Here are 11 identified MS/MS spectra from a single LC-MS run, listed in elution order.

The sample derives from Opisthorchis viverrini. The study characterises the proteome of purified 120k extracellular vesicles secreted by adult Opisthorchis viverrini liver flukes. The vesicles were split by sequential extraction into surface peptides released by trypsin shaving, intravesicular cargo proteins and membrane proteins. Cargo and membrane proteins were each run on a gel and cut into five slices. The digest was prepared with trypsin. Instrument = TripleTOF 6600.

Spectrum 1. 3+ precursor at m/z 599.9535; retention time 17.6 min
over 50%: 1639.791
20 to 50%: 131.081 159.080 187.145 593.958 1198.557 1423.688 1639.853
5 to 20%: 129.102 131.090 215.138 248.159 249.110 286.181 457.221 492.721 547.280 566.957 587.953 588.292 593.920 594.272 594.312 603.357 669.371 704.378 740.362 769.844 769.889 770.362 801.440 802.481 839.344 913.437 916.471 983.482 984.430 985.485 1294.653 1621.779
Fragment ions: 248.159 -> y2, 603.357 -> y5, 801.440 -> y7, 916.471 -> y8, 1294.653 -> y11, 1423.688 -> y12, 1639.791 -> y14, 129.102 -> y1-H2O, 1621.779 -> y14-H2O, 131.081 -> a2, 593.958 -> precursor-H2O+++, 594.272 -> precursor-NH3+++
Putative IDs:
1. SATDESYKDPTNLQTK [90%]
Error: -2.3 ppm
Neutral mass: 1796.839 Da

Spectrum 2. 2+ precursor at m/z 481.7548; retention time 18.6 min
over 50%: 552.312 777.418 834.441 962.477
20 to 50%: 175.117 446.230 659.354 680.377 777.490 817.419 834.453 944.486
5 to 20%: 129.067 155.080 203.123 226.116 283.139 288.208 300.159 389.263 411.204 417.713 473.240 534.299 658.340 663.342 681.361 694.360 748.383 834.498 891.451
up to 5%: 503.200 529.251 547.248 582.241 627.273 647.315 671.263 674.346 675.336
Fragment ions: 175.117 -> y1, 288.208 -> y2, 552.312 -> y4, 680.377 -> y5, 777.418 -> y6, 834.441 -> y7, 891.451 -> y8, 446.230 -> y8++, 129.067 -> b2, 283.139 -> b4, 411.204 -> b5, 534.299 -> y4-H2O, 663.342 -> y5-NH3, 817.419 -> y7-NH3, 473.240 -> precursor-NH3++, 155.080 -> int. GP, 226.116 -> int. PQ
Putative IDs:
1. AGGPQYTLR [99%]
Error: -3.2 ppm
Neutral mass: 961.495 Da

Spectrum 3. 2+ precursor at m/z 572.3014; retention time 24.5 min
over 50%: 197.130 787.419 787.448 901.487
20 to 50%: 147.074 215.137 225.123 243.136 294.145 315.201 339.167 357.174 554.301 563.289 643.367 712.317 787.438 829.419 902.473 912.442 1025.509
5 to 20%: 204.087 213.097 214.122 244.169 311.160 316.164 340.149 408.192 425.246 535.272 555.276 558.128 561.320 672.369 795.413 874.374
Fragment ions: 244.169 -> y2, 315.201 -> y3, 787.438 -> y7, 901.487 -> y8, 243.136 -> b2, 357.174 -> b3, 829.419 -> b7, 672.369 -> y6-H2O, 225.123 -> b2-H2O, 339.167 -> b3-H2O, 340.149 -> b3-NH3, 712.317 -> b6-H2O, 215.137 -> a2, 563.289 -> precursor-H2O++
Putative IDs:
1. EINPEFVAPK [90%]
Error: -7.8 ppm
Neutral mass: 1142.588 Da

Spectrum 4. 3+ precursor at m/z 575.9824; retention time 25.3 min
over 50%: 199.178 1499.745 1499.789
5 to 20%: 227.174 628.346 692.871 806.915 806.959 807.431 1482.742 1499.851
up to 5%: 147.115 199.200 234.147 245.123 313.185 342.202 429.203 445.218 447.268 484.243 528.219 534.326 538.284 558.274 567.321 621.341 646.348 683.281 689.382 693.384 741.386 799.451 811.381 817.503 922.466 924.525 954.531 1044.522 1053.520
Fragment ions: 147.115 -> y1, 234.147 -> y2, 689.382 -> y6, 954.531 -> y8, 628.346 -> y11++, 692.871 -> y12++, 1499.789 -> y13, 806.915 -> y14++, 538.284 -> y14+++, 227.174 -> b2, 342.202 -> b3, 558.274 -> b5, 1482.742 -> y13-NH3, 741.386 -> y13-H2O++, 567.321 -> b10-NH3++, 199.178 -> a2
Putative IDs:
1. LIDESTIHKIENVSK [99%]
Error: -3.2 ppm
Neutral mass: 1724.925 Da

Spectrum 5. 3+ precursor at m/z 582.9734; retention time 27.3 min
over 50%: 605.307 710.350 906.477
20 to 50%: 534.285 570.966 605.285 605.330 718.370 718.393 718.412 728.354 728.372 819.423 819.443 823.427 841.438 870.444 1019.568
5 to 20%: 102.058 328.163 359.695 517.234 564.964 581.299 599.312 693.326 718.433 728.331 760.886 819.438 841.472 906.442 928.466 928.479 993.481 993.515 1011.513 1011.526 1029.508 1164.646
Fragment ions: 605.307 -> y5, 718.393 -> y6, 359.695 -> y6++, 819.438 -> y7, 906.477 -> y8, 1019.568 -> y9, 599.312 -> b5, 728.354 -> b6, 841.438 -> b7, 928.479 -> b8, 1029.508 -> b9, 581.299 -> b5-H2O, 710.350 -> b6-H2O, 823.427 -> b7-H2O, 1011.513 -> b9-H2O, 328.163 -> int. AQQ
Putative IDs:
1. EKNNLEISTLAQQMK [90%]
Error: +0.1 ppm
Neutral mass: 1745.898 Da

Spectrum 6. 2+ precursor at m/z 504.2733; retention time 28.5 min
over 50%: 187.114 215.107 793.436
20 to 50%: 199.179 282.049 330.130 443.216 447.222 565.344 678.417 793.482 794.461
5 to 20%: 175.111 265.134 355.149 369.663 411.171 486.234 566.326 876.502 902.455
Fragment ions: 565.344 -> y5, 678.417 -> y6, 793.436 -> y7, 330.130 -> b3, 443.216 -> b4
Putative IDs:
1. DVDIAYLAK [90%]
Error: -1.5 ppm
Neutral mass: 1006.532 Da

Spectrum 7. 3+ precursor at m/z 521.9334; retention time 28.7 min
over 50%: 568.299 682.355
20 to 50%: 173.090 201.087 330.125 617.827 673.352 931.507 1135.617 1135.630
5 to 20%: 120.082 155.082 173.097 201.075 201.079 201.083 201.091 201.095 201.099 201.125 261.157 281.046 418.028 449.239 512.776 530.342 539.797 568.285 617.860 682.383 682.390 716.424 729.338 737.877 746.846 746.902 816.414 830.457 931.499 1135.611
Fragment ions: 530.342 -> y4, 716.424 -> y5, 830.457 -> y6, 931.507 -> y7, 539.797 -> y8++, 1135.611 -> y9, 568.299 -> y9++, 617.827 -> y10++, 682.355 -> y11++, 201.087 -> b2, 330.125 -> b3, 673.352 -> y11-H2O++, 737.877 -> y12-H2O++, 173.090 -> a2, 120.082 -> immonium F
Putative IDs:
1. AEEVGFTNWINKR [99%]
Error: -3.7 ppm
Neutral mass: 1562.778 Da

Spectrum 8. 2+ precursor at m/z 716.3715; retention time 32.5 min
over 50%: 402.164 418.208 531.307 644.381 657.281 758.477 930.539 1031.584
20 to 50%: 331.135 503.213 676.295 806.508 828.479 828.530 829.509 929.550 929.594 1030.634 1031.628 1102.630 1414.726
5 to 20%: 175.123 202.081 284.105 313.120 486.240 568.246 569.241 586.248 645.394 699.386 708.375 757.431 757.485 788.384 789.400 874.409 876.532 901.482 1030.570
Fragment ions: 175.123 -> y1, 418.208 -> y4, 644.381 -> y6, 929.550 -> y9, 402.164 -> b4, 503.213 -> b5, 788.384 -> b8, 313.120 -> b3-H2O, 586.248 -> b6-H2O, 657.281 -> b7-H2O
Putative IDs:
1. (+42.01)-SSNATTALLLGGER [90%]
Error: -5.6 ppm
Neutral mass: 1430.728 Da

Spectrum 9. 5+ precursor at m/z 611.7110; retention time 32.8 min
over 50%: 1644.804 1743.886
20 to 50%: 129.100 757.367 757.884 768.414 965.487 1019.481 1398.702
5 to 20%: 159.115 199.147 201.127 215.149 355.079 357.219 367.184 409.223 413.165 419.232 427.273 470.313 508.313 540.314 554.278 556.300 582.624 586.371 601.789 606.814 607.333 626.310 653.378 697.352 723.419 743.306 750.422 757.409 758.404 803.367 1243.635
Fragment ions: 409.223 -> y3, 556.300 -> y9++, 1644.804 -> y14, 1743.886 -> y15, 965.487 -> y17++, 357.219 -> b3, 768.414 -> b8, 606.814 -> b12++, 607.333 -> b6-NH3, 750.422 -> b8-H2O, 554.278 -> b11-H2O++, 697.352 -> b14-NH3++, 201.127 -> a2
Putative IDs:
1. VEKIPGGSIEDSVVMDGVMFNKDVVHPR [90%]
Error: -4.2 ppm
Neutral mass: 3053.519 Da

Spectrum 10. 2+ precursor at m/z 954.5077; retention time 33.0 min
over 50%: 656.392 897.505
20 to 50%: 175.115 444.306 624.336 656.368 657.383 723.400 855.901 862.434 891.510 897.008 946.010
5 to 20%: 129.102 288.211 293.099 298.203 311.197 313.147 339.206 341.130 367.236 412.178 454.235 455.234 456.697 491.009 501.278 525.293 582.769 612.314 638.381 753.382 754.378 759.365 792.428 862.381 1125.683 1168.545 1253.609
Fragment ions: 444.306 -> y3, 656.392 -> y5, 897.008 -> y17++, 454.235 -> b5, 624.336 -> b7, 723.400 -> b8, 638.381 -> y5-H2O, 754.378 -> y6-NH3, 792.428 -> b9-H2O, 891.510 -> b10-H2O, 946.010 -> precursor-NH3++, 339.206 -> int. GPAI
Putative IDs:
1. DGPAIAVVSVVEDPDLRR [90%]
Error: -5.4 ppm
Neutral mass: 1907.001 Da

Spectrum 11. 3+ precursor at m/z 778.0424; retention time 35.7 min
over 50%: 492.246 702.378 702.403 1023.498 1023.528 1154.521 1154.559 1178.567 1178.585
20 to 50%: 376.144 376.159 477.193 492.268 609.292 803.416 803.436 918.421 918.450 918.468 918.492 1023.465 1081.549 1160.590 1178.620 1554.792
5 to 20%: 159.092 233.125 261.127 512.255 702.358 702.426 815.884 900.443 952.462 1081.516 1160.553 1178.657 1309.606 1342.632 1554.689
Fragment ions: 702.403 -> y6, 803.436 -> y7, 918.468 -> y8, 1081.516 -> y9, 1178.585 -> y10, 1309.606 -> y11, 952.462 -> b8, 1023.498 -> b9, 512.255 -> b9++, 1154.559 -> b10, 815.884 -> b14++, 900.443 -> y8-H2O, 1160.590 -> y10-H2O, 477.193 -> int. PYDT, 159.092 -> immonium W
Putative IDs:
1. WVDAHPVFAMPYDTPIPGYR [90%]
Error: -4.0 ppm
Neutral mass: 2331.105 Da